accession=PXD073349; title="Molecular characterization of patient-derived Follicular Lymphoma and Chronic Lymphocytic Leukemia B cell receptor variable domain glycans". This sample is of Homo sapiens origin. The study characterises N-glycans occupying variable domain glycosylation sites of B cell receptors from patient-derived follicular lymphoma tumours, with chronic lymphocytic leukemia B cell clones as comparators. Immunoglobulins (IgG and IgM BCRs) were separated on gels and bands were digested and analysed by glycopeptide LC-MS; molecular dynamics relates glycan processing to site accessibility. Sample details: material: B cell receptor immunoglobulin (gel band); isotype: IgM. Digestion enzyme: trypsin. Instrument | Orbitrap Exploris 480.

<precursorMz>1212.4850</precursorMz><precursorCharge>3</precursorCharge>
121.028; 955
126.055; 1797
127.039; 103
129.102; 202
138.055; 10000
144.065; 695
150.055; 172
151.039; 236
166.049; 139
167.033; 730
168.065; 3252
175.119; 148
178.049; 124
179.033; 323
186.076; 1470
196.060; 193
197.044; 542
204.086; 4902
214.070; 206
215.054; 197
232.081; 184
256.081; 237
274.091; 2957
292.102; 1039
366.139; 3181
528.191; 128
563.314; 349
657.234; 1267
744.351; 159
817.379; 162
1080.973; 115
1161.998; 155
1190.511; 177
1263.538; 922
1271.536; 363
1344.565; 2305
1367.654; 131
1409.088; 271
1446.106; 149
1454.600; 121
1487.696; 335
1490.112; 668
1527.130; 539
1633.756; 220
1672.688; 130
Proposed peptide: YKN[+2350.8304]NSDISSTR
How sure: 0.90
Formula: C142H231N23O86
Share of listed intensity explained: 71%
Bonds covered: 2 of 10
From protein: Immunoglobulin heavy constant mu (IGHM, P01871)
Residues: 44-54
Species: Homo sapiens
Precursor neutral mass: 3634.433 Da
Residues whose order the peaks leave open: Y1-D6, I7-T10
Assigned peaks: HexNAc fragment = 138.06; HexNAc fragment = 144.07; HexNAc-2H2O = 168.07; y1+ = 175.12; HexNAc-H2O = 186.08; HexNAc = 204.09; NeuAc-H2O = 274.09; NeuAc = 292.10; HexHexNAc = 366.14; Hex2HexNAc = 528.19; y5+ = 563.31; HexHexNAcNeuAc = 657.23; Y1++ = 744.35; b7-H2O+ = 817.38; Y1+ = 1487.70; Y1+Fuc+ = 1633.76